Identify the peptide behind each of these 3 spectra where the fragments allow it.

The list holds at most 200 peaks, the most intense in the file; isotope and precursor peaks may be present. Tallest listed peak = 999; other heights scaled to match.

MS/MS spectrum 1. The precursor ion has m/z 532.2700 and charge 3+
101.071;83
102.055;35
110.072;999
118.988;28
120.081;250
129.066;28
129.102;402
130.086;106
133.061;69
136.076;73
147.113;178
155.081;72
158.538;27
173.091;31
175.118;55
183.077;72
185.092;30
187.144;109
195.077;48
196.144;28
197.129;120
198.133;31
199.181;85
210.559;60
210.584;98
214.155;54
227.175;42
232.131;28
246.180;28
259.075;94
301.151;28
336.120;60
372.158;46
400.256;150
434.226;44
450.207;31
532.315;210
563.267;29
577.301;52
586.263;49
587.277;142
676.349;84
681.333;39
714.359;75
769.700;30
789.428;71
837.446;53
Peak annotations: 110.072 -> H immonium | 714.359 -> b6 | 136.076 -> Y immonium | 133.061 -> y1 | 336.120 -> int GDY | 577.301 -> b5 | 681.333 -> y6 | 450.207 -> int PNTH | 301.151 -> b3 | 232.131 -> y2
Suggested sequence: KGDYIHLSPNTHVN
Estimated confidence: 75%
Not ruled out: something else (confidence 25%)

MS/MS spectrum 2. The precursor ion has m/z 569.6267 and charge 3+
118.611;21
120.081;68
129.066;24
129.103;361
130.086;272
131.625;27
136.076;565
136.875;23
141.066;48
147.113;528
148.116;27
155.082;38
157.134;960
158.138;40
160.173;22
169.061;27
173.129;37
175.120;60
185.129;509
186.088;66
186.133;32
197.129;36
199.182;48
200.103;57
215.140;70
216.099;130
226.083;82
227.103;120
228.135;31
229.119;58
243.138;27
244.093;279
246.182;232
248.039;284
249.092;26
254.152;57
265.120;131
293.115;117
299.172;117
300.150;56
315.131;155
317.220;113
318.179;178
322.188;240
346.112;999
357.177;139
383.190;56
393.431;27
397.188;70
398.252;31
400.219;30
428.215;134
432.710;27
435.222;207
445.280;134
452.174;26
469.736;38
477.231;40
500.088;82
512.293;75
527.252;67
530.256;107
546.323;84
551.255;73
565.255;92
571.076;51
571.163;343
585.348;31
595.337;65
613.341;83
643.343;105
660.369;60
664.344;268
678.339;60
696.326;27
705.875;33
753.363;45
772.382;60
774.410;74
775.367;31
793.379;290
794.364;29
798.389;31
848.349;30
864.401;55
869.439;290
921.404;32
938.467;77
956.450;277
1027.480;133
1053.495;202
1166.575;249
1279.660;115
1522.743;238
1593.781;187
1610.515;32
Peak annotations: no ion series assigned
Suggested sequence: no confident match

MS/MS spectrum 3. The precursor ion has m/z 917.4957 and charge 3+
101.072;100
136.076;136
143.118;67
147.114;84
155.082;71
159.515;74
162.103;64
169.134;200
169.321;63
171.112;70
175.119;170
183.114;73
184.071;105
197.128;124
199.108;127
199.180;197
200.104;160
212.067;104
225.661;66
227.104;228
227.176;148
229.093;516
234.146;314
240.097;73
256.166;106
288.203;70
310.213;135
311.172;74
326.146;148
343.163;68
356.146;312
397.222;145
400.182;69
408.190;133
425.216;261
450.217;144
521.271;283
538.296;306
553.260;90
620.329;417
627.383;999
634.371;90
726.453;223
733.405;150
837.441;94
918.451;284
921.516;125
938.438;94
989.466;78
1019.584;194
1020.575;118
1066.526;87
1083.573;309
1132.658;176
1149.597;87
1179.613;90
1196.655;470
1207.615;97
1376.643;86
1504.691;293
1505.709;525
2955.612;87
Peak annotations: 620.329 -> y6 | 234.146 -> y2 | 1504.691 -> y13 | 1019.584 -> b12 | 1132.658 -> b13 | 733.405 -> y7 | 450.217 -> y4 | 1149.597 -> y10 | 147.114 -> y1 | 155.082 -> b2
Suggested sequence: GPLAGPVVASAVILPEEC[+71.0371]EILGLTDSK as its M+1 isotope
Estimated confidence: 90%

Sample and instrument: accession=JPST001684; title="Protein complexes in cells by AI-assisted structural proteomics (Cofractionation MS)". In terms of species, the sample is from Bacillus subtilis subsp. subtilis str. 168. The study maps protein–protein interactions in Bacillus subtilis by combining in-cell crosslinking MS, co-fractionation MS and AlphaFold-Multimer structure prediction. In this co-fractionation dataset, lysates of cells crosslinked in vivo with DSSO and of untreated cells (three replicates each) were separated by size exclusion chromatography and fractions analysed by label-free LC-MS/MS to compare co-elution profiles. Protein cleavage by trypsin. The experiment used Q Exactive as its mass spectrometer.